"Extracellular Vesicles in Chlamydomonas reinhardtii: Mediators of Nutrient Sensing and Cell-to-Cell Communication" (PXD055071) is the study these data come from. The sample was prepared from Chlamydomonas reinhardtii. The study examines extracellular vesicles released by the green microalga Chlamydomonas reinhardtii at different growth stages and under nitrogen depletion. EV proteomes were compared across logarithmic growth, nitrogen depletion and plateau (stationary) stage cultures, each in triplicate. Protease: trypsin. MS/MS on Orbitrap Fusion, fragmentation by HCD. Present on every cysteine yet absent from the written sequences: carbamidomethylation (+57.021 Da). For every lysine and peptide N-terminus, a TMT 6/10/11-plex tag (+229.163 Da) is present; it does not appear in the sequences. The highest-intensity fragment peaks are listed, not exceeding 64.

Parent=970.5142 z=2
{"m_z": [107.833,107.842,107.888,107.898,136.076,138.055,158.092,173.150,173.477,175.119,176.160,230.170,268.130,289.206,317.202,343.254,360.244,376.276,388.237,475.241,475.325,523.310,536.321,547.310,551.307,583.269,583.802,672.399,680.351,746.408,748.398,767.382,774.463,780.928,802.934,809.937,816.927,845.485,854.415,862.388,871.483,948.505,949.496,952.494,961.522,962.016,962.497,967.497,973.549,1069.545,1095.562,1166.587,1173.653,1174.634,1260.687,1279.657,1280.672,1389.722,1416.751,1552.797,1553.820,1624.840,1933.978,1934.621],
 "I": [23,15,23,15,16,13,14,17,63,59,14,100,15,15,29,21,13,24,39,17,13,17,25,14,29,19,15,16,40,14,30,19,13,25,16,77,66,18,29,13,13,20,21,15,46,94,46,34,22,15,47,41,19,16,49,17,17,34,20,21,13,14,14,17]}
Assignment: SAYESSLQALNSATLR, probability 90%
Elemental formula: C80[13C]4H139N22[15N]O29 | Calculated mass: 1939.0214 Da | Matched intensity: 53% | Cleavages seen: 12 of 15 | Organism: Chlamydomonas reinhardtii | Precursor neutral mass: 1939.014 Da
Fragment assignments:
175.12: y1
547.31: y5
845.49: y8
973.55: y9
1173.65: y11
1260.69: y12
1389.72: y13
1552.80: y14
317.20: b1
388.24: b2
551.31: b3
680.35: b4
767.38: b5
854.42: b6
967.50: b7
1095.56: b8
1166.59: b9
1279.66: b10
158.09: y1-NH3
949.50: b7-H2O
289.21: a1
360.24: a2
523.31: a3
961.52: p-H2O++
962.02: p-NH3++
136.08: imm. Y
230.17: tag ion
1280.67: b10 isotope